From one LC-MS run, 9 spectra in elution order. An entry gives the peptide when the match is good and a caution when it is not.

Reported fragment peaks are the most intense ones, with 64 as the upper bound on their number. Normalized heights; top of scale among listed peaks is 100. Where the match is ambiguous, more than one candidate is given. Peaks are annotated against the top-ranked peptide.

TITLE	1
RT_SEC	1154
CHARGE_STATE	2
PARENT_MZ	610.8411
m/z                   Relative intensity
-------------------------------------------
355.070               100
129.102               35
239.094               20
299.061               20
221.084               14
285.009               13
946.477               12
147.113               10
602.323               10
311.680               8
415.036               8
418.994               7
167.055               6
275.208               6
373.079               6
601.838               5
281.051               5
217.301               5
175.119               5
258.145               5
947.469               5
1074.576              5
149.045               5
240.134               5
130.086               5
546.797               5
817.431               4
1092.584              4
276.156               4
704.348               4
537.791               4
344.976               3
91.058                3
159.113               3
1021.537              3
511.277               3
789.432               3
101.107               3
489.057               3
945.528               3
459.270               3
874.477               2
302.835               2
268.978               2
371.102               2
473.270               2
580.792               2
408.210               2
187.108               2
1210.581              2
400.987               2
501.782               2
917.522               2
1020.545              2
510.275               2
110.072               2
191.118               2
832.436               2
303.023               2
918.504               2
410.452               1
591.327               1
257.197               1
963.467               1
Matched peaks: 147.113 y1, 276.156 y2, 874.477 y7, 1021.537 y8, 511.277 y8^2+, 1092.584 y9, 546.797 y9^2+, 832.436 b7, 945.528 b8, 473.270 b8^2+, 1074.576 b9, 537.791 b9^2+, 129.102 y1-H2O, 130.086 y1-NH3, 258.145 y2-H2O, 408.210 b7-NH3^2+, 101.107 a1, 601.838 p-H2O^2+, 602.323 p-NH3^2+
Proposed sequence: KAFSRQNIEK
Estimated confidence: 99%

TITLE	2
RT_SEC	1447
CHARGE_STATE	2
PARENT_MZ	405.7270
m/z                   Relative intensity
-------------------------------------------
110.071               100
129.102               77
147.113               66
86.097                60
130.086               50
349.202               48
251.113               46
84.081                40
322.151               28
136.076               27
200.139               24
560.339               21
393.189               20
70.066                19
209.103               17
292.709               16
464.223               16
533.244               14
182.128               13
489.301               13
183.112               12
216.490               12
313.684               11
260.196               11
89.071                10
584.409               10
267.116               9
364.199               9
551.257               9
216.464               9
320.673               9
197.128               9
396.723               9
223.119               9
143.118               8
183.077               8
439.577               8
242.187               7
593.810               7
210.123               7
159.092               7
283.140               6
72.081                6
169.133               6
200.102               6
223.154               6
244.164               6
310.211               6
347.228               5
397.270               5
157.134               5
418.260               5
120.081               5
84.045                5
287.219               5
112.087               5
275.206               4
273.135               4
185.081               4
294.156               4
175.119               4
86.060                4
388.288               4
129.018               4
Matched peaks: 147.113 y1, 260.196 y2, 347.228 y3, 489.301 y5, 560.339 y6, 349.202 y7^2+, 251.113 b2, 322.151 b3, 393.189 b4, 464.223 b5, 551.257 b6, 129.102 y1-H2O, 130.086 y1-NH3, 242.187 y2-H2O, 533.244 b6-H2O, 86.060 a1, 223.119 a2, 294.156 a3, 396.723 p-H2O^2+, 209.103 int HA, 84.081 imm. K-NH3, 86.097 imm. L/I, 110.071 imm. H
Proposed sequence: (+42.01)-AHAAASIK
Estimated confidence: 99%

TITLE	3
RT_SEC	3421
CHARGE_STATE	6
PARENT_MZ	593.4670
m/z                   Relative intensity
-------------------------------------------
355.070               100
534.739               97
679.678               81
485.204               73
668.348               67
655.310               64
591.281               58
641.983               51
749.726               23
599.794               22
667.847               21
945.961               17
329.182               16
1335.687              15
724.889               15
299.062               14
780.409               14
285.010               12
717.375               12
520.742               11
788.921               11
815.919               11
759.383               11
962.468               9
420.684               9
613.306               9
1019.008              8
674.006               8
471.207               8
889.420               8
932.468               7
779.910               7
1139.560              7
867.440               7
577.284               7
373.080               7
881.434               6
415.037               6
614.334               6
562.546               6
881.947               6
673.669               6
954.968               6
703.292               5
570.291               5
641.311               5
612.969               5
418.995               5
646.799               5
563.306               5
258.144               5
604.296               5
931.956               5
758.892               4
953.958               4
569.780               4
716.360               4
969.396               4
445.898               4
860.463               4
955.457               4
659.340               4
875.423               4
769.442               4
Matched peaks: 875.423 y16^2+, 612.969 y17^3+, 962.468 y18^2+, 641.983 y18^3+, 1019.008 y19^2+, 679.678 y19^3+, 717.375 y20^3+, 749.726 y21^3+, 703.292 b6, 420.684 b7^2+, 969.396 b8, 485.204 b8^2+, 534.739 b9^2+, 591.281 b10^2+, 655.310 b11^2+, 258.144 y2-H2O, 758.892 y14-NH3^2+, 953.958 y18-NH3^2+, 646.799 b11-NH3^2+, 329.182 int LGTG, 613.306 y17^3+ isotope
Proposed sequence: REDQSSHEVLQPLLSSSEGRPFRLGTGANMEK
Estimated confidence: 90%

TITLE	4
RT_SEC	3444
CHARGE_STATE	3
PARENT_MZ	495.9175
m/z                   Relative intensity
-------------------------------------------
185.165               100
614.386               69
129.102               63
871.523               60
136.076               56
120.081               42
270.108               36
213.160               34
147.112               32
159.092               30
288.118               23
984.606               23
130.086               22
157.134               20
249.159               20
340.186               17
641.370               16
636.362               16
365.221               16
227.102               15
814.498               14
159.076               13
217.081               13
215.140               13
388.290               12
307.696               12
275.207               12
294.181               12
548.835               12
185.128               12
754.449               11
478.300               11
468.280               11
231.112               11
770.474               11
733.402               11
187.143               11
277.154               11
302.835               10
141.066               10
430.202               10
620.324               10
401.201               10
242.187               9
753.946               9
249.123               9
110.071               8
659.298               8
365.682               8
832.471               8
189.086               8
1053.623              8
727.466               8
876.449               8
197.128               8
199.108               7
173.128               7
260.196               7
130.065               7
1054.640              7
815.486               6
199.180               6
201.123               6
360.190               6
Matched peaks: 147.112 y1, 294.181 y2, 365.221 y3, 478.300 y4, 641.370 y5, 159.076 b2, 659.298 b6, 129.102 y1-H2O, 130.086 y1-NH3, 277.154 y2-NH3, 141.066 b2-H2O, 120.081 imm. F, 136.076 imm. Y, 159.092 imm. W
Proposed sequence: ASKENEWYLAFK
Estimated confidence: 99%

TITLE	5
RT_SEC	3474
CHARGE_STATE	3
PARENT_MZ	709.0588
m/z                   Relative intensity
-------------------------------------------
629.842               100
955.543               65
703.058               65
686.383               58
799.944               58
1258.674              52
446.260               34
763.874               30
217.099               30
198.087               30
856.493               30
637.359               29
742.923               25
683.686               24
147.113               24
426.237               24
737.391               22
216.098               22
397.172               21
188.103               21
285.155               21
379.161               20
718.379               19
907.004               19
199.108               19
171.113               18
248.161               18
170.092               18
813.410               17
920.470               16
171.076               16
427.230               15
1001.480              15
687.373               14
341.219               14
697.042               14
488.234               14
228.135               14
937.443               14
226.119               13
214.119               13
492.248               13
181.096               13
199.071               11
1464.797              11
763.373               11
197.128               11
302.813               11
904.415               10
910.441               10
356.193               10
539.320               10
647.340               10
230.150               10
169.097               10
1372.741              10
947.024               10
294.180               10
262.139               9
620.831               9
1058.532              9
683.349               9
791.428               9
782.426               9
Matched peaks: 147.113 y1, 248.161 y2, 446.260 y4, 1258.674 y12, 629.842 y12^2+, 686.383 y13^2+, 742.923 y14^2+, 799.944 y15^2+, 856.493 y16^2+, 907.004 y17^2+, 955.543 y18^2+, 637.359 y18^3+, 216.098 b2, 230.150 y2-H2O, 620.831 y12-H2O^2+, 791.428 y15-NH3^2+, 947.024 y18-NH3^2+, 198.087 b2-H2O, 199.071 b2-NH3, 397.172 b4-NH3, 737.391 b7-NH3, 188.103 a2, 285.155 a3, 703.058 p-H2O^3+, 171.113 int GL, 181.096 int PT-H2O, 199.108 int PT, 228.135 int LN, 341.219 int LNL, 426.237 int PTLN, 539.320 int PTLNL
Proposed sequence: QSPTLNLLPSNRTSGLPTTK
Estimated confidence: 99%

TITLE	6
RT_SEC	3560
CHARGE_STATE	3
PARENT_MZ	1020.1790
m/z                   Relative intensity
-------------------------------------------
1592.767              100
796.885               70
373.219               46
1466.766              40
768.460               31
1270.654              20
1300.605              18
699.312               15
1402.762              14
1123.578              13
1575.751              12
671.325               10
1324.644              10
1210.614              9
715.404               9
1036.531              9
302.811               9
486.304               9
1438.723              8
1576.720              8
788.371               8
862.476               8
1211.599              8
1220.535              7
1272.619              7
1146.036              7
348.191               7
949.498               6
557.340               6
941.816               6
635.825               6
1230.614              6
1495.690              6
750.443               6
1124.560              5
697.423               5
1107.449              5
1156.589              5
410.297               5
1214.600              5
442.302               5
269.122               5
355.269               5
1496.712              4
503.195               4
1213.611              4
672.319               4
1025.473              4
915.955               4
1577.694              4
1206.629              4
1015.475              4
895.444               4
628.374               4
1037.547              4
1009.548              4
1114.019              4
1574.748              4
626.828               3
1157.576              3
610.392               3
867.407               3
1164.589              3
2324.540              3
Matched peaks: 373.219 y3, 486.304 y4, 557.340 y5, 628.374 y6, 715.404 y7, 862.476 y8, 949.498 y9, 1036.531 y10, 1123.578 y11, 1210.614 y12, 1324.644 y13, 1495.690 y15, 1592.767 y16, 796.885 y16^2+, 1025.473 y21^2+, 1146.036 y24^2+, 355.269 b3, 442.302 b4, 610.392 b6, 697.423 b7, 768.460 b8, 1009.548 b11, 1156.589 b12, 1213.611 b13, 1270.654 b14, 635.825 b14^2+, 1466.766 b16, 1574.748 y16-H2O, 1575.751 y16-NH3, 788.371 y16-NH3^2+, 1300.605 y28-NH3^2+, 750.443 b8-H2O, 626.828 b14-H2O^2+, 1402.762 b16-CH4SO, 915.955 b20-H2O^2+, 269.122 int PGN
Proposed sequence: KLISPASAPGSM(+15.99)GGPVPGNNSSSSFSAAIPTR
Estimated confidence: 99%

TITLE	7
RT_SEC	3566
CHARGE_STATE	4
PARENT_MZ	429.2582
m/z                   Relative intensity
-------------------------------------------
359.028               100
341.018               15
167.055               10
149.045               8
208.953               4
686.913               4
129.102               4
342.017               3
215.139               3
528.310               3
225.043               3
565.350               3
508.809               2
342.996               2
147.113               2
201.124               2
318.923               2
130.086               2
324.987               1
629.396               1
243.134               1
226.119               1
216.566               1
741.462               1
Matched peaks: 147.113 y1, 508.809 y9^2+, 565.350 y10^2+, 629.396 y11^2+, 686.913 y12^2+, 243.134 b2, 129.102 y1-H2O, 130.086 y1-NH3, 215.139 a2
Proposed sequence: LEVDKLSVRITALEK
Estimated confidence: 90%

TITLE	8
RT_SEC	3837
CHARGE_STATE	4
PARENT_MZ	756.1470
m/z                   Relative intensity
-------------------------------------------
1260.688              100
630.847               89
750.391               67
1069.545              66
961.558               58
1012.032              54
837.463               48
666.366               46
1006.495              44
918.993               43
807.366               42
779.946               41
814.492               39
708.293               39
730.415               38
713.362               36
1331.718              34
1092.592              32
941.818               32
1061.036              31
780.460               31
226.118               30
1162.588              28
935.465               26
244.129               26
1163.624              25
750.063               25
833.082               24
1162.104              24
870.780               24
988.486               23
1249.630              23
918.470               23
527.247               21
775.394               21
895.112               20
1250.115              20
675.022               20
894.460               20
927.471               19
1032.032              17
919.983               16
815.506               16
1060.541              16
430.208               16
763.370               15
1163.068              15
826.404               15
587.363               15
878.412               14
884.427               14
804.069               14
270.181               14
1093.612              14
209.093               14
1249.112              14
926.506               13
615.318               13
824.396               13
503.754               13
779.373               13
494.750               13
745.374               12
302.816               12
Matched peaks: 926.506 y8, 1162.104 y20^2+, 804.069 y21^3+, 1249.112 y22^2+, 833.082 y22^3+, 870.780 y23^3+, 894.460 y24^3+, 941.818 y26^3+, 270.181 b3
Proposed sequence: VVAAALSSPVEAARNFHNNFHVTAETLR
Estimated confidence: 90%

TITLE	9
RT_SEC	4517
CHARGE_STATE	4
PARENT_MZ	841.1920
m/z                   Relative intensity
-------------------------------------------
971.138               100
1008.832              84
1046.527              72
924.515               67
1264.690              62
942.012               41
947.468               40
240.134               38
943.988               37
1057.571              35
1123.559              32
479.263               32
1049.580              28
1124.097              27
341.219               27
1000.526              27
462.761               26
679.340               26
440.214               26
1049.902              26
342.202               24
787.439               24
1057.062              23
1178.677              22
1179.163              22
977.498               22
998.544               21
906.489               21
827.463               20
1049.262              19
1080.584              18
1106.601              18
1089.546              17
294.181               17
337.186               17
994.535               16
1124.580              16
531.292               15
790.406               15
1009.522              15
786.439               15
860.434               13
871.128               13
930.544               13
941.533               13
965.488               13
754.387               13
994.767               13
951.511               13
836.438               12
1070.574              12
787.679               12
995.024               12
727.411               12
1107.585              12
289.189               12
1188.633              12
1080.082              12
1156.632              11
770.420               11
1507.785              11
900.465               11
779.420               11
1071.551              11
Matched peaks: 906.489 y16^2+, 942.012 y17^2+, 998.544 y18^2+, 1080.082 y19^2+, 860.434 b9, 1080.584 y19^2+ isotope
Proposed sequence: GAGRVAFSNQQSYIAAISARFVQLQHGEIDK
Estimated confidence: 60%

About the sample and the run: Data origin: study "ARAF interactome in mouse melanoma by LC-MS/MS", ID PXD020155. Organism of origin: Mus musculus. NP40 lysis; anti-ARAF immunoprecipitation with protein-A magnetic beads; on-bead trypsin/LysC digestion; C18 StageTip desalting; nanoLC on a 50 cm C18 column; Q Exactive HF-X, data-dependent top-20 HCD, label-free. The sample: strain: NRAS-mutated mouse melanoma cells; material: cultured melanoma cells; medium: HAM F-12 with 10% fetal bovine serum; extract: anti-ARAF immunoprecipitation, on-bead tryptic digest. The digestion used trypsin. Fragmentation was carried out by HCD, with Q Exactive HF-X as the instrument.